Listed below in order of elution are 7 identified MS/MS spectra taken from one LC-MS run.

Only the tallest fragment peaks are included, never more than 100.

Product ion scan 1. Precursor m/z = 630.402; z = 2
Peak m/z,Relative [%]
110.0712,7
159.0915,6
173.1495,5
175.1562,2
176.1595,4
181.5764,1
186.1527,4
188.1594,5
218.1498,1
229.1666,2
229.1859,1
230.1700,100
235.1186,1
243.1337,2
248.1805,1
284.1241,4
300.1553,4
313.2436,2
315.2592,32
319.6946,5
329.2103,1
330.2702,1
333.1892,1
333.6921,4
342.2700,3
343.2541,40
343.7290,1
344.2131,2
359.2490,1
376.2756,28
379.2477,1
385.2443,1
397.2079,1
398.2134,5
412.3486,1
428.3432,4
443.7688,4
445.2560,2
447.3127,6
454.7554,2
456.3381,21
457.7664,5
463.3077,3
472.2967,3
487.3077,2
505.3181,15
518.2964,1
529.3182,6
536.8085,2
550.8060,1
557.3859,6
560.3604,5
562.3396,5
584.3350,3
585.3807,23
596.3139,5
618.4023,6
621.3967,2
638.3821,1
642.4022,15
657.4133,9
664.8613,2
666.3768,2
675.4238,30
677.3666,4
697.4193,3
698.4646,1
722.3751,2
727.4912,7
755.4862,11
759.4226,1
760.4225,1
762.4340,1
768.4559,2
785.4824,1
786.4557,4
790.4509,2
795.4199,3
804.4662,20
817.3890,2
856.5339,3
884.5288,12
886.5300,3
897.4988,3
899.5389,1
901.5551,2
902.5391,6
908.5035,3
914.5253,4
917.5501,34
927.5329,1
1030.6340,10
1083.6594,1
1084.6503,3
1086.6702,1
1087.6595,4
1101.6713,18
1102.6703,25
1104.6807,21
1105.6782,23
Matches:
* [+229.1629]-ILEGLEK[+229.1629] [95%]
Chemical formula: C52[13C]8H104N10[15N]2O16 | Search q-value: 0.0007 | Neutral mass: 1258.789 Da | Residues the ladder does not order: none
Ions assigned: 230.1700 is intact tag; 243.1337 is internal LE; 300.1553 is internal LEG; 315.2592 is a_1; 329.2103 is y_4-18^2+; 343.2541 is b_1; 359.2490 is y_1-17; 376.2756 is y_1; 428.3432 is a_2; 456.3381 is b_2; 487.3077 is y_2-18; 505.3181 is y_2; 557.3859 is a_3; 585.3807 is b_3; 618.4023 is y_3; 621.3967 is prec-18^2+; 642.4022 is b_4; 657.4133 is y_4-18; 675.4238 is y_4; 727.4912 is a_5; 755.4862 is b_5; 786.4557 is y_5-18; 804.4662 is y_5; 856.5339 is a_6; 884.5288 is b_6; 899.5389 is y_6-18; 917.5501 is y_6
Likely co-fragmented peptide: [+229.1629]-SRQLAEWLDDAK[+229.1629]/3 at m/z 630.69, with 447.3127 is y_2; 562.3396 is y_3; 677.3666 is y_4; 785.4824 is b_5; 790.4509 is y_5; 914.5253 is b_6

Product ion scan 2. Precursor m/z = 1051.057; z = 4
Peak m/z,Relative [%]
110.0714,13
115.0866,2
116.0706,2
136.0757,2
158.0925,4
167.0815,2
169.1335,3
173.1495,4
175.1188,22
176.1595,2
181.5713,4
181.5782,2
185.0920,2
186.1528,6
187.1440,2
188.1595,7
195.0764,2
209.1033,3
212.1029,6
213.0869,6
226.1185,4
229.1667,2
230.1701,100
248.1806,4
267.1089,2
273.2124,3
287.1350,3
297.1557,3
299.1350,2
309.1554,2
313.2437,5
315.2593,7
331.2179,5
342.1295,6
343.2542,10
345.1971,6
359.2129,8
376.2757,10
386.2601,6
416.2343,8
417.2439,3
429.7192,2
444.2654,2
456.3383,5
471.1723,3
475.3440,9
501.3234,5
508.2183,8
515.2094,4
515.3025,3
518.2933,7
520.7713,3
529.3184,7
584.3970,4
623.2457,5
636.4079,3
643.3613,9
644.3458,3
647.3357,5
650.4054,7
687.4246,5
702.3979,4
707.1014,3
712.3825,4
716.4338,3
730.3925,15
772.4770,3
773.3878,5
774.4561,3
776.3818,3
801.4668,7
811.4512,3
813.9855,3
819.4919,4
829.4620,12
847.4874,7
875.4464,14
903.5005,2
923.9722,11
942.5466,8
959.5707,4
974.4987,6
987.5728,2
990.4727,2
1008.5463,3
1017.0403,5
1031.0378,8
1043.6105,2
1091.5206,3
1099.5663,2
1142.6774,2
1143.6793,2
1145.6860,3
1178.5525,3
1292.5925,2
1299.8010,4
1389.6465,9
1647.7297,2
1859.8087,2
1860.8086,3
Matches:
* [+229.1629]-EGLNSVIK[+229.1629]PTQYK[+229.1629]PVPDEEPNSTDVEETLER [99%]
Chemical formula: C175[13C]12H301N42[15N]3O63 | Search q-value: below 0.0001 | Neutral mass: 4200.199 Da | Residues the ladder does not order: P9-V15, P16-D17, L29-E30
Ions assigned: 136.0757 is immonium Y; 158.0925 is y_1-17; 175.1188 is y_1; 230.1701 is intact tag; 287.1350 is y_2-17; 299.1350 is internal PNS; 331.2179 is a_1; 342.1295 is internal PDE; 359.2129 is b_1; 416.2343 is b_2; 417.2439 is y_3; 471.1723 is internal PDEE; 501.3234 is a_3; 515.2094 is internal PNSTD; 518.2933 is y_4; 529.3184 is b_3; 643.3613 is b_4; 647.3357 is y_5; 650.4054 is b_8^2+; 702.3979 is a_5; 712.3825 is b_5-18; 730.3925 is b_5; 776.3818 is y_6; 801.4668 is a_6; 811.4512 is b_6-18; 829.4620 is b_6; 847.4874 is internal PTQYK[+229.1629]; 875.4464 is y_7; 942.5466 is b_7; 990.4727 is y_8; 1091.5206 is y_9; 1178.5525 is y_10; 1292.5925 is y_11; 1299.8010 is b_8; 1389.6465 is y_12; 1647.7297 is y_14; 1859.8087 is y_16; 1860.8086 is y_16 13C

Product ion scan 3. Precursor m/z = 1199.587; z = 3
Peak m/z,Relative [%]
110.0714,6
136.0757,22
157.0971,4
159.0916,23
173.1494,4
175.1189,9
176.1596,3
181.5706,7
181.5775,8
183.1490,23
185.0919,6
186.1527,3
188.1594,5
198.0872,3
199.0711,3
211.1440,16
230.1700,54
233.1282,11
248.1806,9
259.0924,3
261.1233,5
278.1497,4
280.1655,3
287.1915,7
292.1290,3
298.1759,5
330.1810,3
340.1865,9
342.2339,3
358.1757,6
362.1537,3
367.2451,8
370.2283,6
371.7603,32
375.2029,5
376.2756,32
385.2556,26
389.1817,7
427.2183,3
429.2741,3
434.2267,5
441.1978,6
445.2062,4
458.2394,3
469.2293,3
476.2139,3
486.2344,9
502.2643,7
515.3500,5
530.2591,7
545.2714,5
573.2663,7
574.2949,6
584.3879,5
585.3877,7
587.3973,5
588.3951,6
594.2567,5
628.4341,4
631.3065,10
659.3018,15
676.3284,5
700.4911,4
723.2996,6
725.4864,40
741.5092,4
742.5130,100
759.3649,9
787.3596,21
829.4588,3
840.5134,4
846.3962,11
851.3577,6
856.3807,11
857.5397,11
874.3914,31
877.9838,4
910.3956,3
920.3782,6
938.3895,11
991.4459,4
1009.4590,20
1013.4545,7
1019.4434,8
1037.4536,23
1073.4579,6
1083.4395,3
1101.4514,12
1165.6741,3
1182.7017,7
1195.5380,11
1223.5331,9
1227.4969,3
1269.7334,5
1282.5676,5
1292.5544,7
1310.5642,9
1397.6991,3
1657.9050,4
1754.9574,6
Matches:
* [+229.1629]-GM[+15.9949]C[+57.0215]EQSYWSPLEEPPYQSPLDDPLRK[+229.1629] [99%]
Chemical formula: C154[13C]8H244N36[15N]2O50S2 | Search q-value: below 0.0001 | Neutral mass: 3595.739 Da | Residues the ladder does not order: W8-E13, P15-Q17, P19-D21, P23-R25
Ions assigned: 136.0757 is immonium Y; 159.0916 is immonium W; 230.1700 is intact tag; 280.1655 is internal SPL-18; 287.1915 is b_1; 298.1759 is internal SPL; 340.1865 is internal PLE; 358.1757 is internal PPY; 367.2451 is internal PLR; 370.2283 is b_2-64; 371.7603 is y_4^2+; 376.2756 is y_1; 389.1817 is internal PYQ; 427.2183 is internal SPLE; 429.2741 is y_5^2+; 434.2267 is b_2; 441.1978 is internal PLDD; 469.2293 is internal PLEE; 476.2139 is internal PYQS; 486.2344 is internal PPYQ; 515.3500 is y_2-17; 530.2591 is b_3-64; 573.2663 is internal PPYQS; 594.2567 is b_3; 628.4341 is y_3-17; 659.3018 is b_4-64; 723.2996 is b_4; 725.4864 is y_4-17; 742.5130 is y_4; 787.3596 is b_5-64; 829.4588 is y_12^2+; 840.5134 is y_5-17; 851.3577 is b_5; 857.5397 is y_5; 874.3914 is b_6-64; 877.9838 is y_13^2+; 910.3956 is a_6; 920.3782 is b_6-18; 938.3895 is b_6; 1037.4536 is b_7-64; 1073.4579 is a_7; 1083.4395 is b_7-18; 1101.4514 is b_7; 1165.6741 is y_8-17; 1182.7017 is y_8; 1223.5331 is b_8-64; 1269.7334 is y_9; 1310.5642 is b_9-64; 1657.9050 is y_12; 1754.9574 is y_13

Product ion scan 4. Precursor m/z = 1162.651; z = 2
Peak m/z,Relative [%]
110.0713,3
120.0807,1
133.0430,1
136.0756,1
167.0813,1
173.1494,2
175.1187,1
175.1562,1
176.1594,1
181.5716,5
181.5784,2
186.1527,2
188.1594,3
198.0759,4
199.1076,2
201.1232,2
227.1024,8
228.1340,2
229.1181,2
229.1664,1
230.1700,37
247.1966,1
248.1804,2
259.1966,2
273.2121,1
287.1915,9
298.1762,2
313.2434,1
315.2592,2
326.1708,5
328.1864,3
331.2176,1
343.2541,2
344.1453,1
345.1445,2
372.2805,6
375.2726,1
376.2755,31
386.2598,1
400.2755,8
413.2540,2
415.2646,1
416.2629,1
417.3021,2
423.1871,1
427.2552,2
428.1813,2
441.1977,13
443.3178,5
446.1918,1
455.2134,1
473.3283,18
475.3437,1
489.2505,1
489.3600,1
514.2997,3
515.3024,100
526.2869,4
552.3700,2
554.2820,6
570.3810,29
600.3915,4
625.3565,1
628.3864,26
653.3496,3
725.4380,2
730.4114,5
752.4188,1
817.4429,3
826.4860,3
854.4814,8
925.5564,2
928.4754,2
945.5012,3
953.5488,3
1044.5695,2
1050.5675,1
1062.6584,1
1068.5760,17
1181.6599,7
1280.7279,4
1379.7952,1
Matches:
* [+229.1629]-GLDIPEVDLVVQSC[+57.0215]PPK[+229.1629] [99%]
Chemical formula: C98[13C]8H176N22[15N]2O31S | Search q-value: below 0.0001 | Neutral mass: 2323.287 Da | Residues the ladder does not order: none
Ions assigned: 133.0430 is immonium C(cam); 199.1076 is internal PE-28; 201.1232 is internal LD-28; 227.1024 is internal PE; 228.1340 is internal VQ; 229.1181 is internal LD; 230.1700 is intact tag; 259.1966 is a_1; 287.1915 is b_1; 326.1708 is internal DIP; 328.1864 is internal VDL; 344.1453 is internal EVD; 372.2805 is a_2; 376.2755 is y_1; 400.2755 is b_2; 427.2552 is internal VDLV; 441.1977 is internal PEVD; 455.2134 is internal DIPE; 473.3283 is y_2; 515.3024 is b_3; 552.3700 is y_3-18; 554.2820 is internal PEVDL; 570.3810 is y_3; 600.3915 is a_4; 628.3864 is b_4; 653.3496 is internal PEVDLV; 725.4380 is b_5; 730.4114 is y_4; 817.4429 is y_5; 826.4860 is a_6; 854.4814 is b_6; 925.5564 is a_7; 928.4754 is y_6-17; 945.5012 is y_6; 953.5488 is b_7; 1044.5695 is y_7; 1050.5675 is b_8-18; 1068.5760 is b_8; 1181.6599 is b_9; 1280.7279 is b_10; 1379.7952 is b_11

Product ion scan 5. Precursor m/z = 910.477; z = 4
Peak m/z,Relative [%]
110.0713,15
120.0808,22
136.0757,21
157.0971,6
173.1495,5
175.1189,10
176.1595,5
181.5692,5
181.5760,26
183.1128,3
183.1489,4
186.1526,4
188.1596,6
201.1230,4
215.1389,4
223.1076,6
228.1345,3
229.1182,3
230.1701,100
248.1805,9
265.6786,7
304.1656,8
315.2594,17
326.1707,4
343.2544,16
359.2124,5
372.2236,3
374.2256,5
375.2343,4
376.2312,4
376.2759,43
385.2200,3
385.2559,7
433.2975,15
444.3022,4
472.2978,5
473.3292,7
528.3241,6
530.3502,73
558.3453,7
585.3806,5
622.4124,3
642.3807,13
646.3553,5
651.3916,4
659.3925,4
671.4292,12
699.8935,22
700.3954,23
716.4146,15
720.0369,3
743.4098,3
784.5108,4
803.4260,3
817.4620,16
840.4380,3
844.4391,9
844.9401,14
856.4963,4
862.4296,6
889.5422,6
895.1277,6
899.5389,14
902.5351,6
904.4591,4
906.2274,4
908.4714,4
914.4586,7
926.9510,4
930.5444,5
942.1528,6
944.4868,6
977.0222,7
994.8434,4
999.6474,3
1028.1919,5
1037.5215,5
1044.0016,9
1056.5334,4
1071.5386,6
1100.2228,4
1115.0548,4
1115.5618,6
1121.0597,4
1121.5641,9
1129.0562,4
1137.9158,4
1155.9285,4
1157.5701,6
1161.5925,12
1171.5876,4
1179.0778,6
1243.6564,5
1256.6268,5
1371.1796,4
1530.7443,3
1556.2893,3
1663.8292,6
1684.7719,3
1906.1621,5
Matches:
* [+229.1629]-LTGGLLDRLDDSSDQARDSITSYLTGEPGK[+229.1629] [99%]
Chemical formula: C149[13C]8H258N40[15N]2O56 | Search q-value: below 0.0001 | Neutral mass: 3637.879 Da | Residues the ladder does not order: L9-D10, S13-D14, A16-D18, S19-Y23
Ions assigned: 136.0757 is immonium Y; 228.1345 is internal GGL; 230.1701 is intact tag; 265.6786 is y_3^2+; 315.2594 is a_1; 343.2544 is b_1; 376.2759 is y_1; 385.2200 is internal LDR; 433.2975 is y_2; 444.3022 is b_2; 473.3292 is a_3; 528.3241 is b_8^2+; 530.3502 is y_3; 558.3453 is b_4; 642.3807 is b_10^2+; 659.3925 is y_4; 671.4292 is b_5; 699.8935 is b_11^2+; 700.3954 is b_11^2+ 13C; 716.4146 is y_5; 720.0369 is b_18^3+; 743.4098 is b_12^2+; 784.5108 is b_6; 817.4620 is y_6; 844.4391 is b_14^2+; 844.9401 is b_14^2+ 13C; 899.5389 is b_7; 906.2274 is prec-17^4+; 908.4714 is b_15^2+; 930.5444 is y_7; 1121.0597 is y_19^2+; 1121.5641 is y_19^2+ 13C

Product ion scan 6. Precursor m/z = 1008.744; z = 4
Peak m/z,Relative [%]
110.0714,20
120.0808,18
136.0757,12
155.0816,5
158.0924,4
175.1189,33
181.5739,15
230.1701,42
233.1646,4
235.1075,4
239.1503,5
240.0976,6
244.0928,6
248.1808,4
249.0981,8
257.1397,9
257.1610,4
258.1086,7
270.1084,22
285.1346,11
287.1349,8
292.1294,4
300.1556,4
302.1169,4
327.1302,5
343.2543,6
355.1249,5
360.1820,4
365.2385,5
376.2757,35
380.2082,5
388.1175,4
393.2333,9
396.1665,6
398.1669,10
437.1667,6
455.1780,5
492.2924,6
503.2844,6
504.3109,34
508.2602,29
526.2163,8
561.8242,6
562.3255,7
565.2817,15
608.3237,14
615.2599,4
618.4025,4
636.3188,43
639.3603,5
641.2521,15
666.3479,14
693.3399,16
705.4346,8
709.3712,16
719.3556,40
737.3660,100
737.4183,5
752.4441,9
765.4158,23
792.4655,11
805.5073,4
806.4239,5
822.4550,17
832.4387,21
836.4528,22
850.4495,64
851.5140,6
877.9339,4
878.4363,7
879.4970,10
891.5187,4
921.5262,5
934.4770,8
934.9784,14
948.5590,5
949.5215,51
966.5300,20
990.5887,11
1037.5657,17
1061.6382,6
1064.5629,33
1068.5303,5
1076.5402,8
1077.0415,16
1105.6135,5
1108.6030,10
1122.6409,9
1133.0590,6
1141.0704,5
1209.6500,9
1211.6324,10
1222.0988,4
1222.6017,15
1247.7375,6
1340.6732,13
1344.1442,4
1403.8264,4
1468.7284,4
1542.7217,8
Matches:
* [+229.1629]-YDGATIVPGDQGADYQHFIQQC[+57.0215]TDDVRLFAFVR [99%]
Chemical formula: C177[13C]4H268N47[15N]O55S | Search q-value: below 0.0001 | Neutral mass: 4030.947 Da | Residues the ladder does not order: P8-D14, Y15-Q16, H17-F18, Q20-D24, V26-R27, A30-V32
Ions assigned: 110.0714 is immonium H; 120.0808 is immonium F; 136.0757 is immonium Y; 155.0816 is internal PG; 158.0924 is y_1-17; 175.1189 is y_1; 230.1701 is intact tag; 244.0928 is internal DQ; 257.1397 is internal HF-28; 257.1610 is y_2-17; 270.1084 is internal PGD; 285.1346 is internal HF; 292.1294 is internal YQ; 365.2385 is a_1; 393.2333 is b_1; 398.1669 is internal PGDQ; 492.2924 is y_4; 504.3109 is y_8^2+; 508.2602 is b_2; 561.8242 is y_9^2+; 562.3255 is y_9^2+ 13C; 565.2817 is b_3; 608.3237 is a_4; 636.3188 is b_4; 639.3603 is y_5; 709.3712 is a_5; 719.3556 is b_5-18; 737.3660 is b_5; 752.4441 is y_6; 822.4550 is a_6; 832.4387 is b_6-18; 850.4495 is b_6; 877.9339 is y_14^2+; 878.4363 is y_14^2+ 13C; 891.5187 is y_7-17; 921.5262 is a_7; 934.4770 is y_15^2+; 934.9784 is y_15^2+ 13C; 949.5215 is b_7; 990.5887 is y_8-17; 1076.5402 is y_17^2+; 1077.0415 is y_17^2+ 13C; 1105.6135 is y_9-17; 1122.6409 is y_9; 1222.0988 is y_19^2+
Likely co-fragmented peptide: [+229.1629]-LC[+57.0215]YVALDFEQEM[+15.9949]ATAASSSSLEK[+229.1629]/3 at m/z 1008.84, with 376.2757 is y_1; 503.2844 is b_2; 618.4025 is y_3; 666.3479 is b_3; 705.4346 is y_4; 765.4158 is b_4; 792.4655 is y_5; 836.4528 is b_5; 879.4970 is y_6; 966.5300 is y_7; 1037.5657 is y_8; 1064.5629 is b_7; 1108.6030 is y_9; 1209.6500 is y_10; 1211.6324 is b_8; 1340.6732 is b_9; 1468.7284 is b_10

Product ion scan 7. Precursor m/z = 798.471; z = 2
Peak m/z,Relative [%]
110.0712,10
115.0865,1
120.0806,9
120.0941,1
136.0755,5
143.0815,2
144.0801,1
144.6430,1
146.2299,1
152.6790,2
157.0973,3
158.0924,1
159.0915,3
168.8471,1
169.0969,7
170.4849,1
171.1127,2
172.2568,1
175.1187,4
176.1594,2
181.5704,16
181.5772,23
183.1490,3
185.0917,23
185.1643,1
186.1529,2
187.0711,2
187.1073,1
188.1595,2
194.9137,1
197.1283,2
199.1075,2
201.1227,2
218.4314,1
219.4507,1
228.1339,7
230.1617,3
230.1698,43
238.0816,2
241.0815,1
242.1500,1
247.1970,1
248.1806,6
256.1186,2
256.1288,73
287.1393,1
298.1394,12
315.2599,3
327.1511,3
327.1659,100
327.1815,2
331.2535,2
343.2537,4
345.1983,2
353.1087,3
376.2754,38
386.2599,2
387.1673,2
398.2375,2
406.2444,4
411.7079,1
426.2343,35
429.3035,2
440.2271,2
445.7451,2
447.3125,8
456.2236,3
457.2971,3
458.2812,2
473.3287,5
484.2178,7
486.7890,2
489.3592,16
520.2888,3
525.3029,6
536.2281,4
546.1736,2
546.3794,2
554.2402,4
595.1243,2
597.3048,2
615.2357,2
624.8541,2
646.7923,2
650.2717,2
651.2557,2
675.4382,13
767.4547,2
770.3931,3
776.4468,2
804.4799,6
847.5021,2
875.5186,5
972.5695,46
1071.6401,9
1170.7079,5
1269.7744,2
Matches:
* [+42.0106]-AAAAVVVPAEWIK[+229.1629] [99%]
Chemical formula: C73[13C]4H123N16[15N]O19 | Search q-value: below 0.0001 | Neutral mass: 1594.927 Da | Residues the ladder does not order: A1-A2
Ions assigned: 115.0865 is internal AA-28; 143.0815 is internal AA; 157.0973 is a_2; 159.0915 is immonium W; 169.0969 is internal PA; 171.1127 is internal AV; 185.0917 is b_2; 197.1283 is internal VP; 228.1339 is a_3; 230.1698 is intact tag; 242.1500 is internal AAV; 256.1288 is b_3; 298.1394 is internal PAE; 327.1659 is b_4; 376.2754 is y_1; 387.1673 is internal AEW; 398.2375 is a_5; 426.2343 is b_5; 484.2178 is internal PAEW; 486.7890 is y_6^2+; 489.3592 is y_2; 525.3029 is b_6; 597.3048 is internal PAEWI; 675.4382 is y_3; 804.4799 is y_4; 875.5186 is y_5; 972.5695 is y_6; 1071.6401 is y_7; 1170.7079 is y_8; 1269.7744 is y_9

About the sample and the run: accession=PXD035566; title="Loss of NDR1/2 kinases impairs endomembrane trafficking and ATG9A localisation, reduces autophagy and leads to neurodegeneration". Source organism: Mus musculus. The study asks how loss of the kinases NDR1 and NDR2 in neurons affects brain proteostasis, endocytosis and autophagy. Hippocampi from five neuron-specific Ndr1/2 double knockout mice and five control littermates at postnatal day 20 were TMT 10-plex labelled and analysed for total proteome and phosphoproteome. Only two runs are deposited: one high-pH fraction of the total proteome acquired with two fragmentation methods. Conditions of this sample: strain: C57BL/6J background; material: hippocampus; time: postnatal day 20; extract: total proteome (phospho-enrichment flow-through), high-pH reversed-phase fraction; tmt mix: 5 control and 5 Ndr1/2 double knockout hippocampi; fraction: high-pH fraction 4. Proteolysis: trypsin. Fragment spectra were generated by HCD and measured on Orbitrap Eclipse.